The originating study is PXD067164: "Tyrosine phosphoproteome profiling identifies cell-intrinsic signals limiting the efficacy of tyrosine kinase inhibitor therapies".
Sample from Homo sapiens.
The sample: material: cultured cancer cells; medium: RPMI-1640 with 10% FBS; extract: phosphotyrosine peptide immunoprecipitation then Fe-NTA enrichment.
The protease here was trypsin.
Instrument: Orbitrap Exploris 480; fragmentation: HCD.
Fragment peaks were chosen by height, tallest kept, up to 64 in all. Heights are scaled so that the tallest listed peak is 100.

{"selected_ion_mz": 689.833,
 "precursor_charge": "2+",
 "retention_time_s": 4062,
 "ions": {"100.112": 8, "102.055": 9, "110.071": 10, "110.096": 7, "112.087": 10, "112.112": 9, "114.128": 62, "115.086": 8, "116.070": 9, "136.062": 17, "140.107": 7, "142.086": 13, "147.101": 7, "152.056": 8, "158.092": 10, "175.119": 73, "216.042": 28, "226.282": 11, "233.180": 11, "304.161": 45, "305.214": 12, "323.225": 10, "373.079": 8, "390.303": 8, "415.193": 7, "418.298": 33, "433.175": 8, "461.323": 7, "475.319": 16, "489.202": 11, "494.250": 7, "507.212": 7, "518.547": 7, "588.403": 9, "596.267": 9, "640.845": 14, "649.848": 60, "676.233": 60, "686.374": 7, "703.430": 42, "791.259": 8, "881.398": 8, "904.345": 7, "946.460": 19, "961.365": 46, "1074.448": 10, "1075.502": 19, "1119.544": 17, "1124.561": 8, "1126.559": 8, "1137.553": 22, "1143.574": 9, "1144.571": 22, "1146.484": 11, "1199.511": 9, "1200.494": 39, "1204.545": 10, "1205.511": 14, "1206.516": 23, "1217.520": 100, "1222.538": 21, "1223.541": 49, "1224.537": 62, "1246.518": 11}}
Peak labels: 175.119: y1+, 304.161: y2+, 676.233: y4+, 791.259: y5+, 904.345: y6+, 961.365: y7+, 418.298: b1+, 475.319: b2+, 588.403: b3+, 703.430: b4+, 946.460: b5+, 1075.502: b6+, 1204.545: b7+, 158.092: y1-NH3+, 415.193: y3-H2O+, 390.303: a1+, 640.845: parent-H3PO4++, 102.055: immonium E, 112.087: immonium R-NH3, 216.042: immonium Y(ph), 305.214: tag ion
Proposed sequence: (tmtpro)-LGLDY(ph)EER
How sure: 99%
Molecular formula: C51[13C]7H93N12[15N]2O22P; Explained intensity: 39%; Backbone bonds with an ion: 7 of 7; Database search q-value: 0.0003; Species: Homo sapiens; Observed mass: 1377.651 Da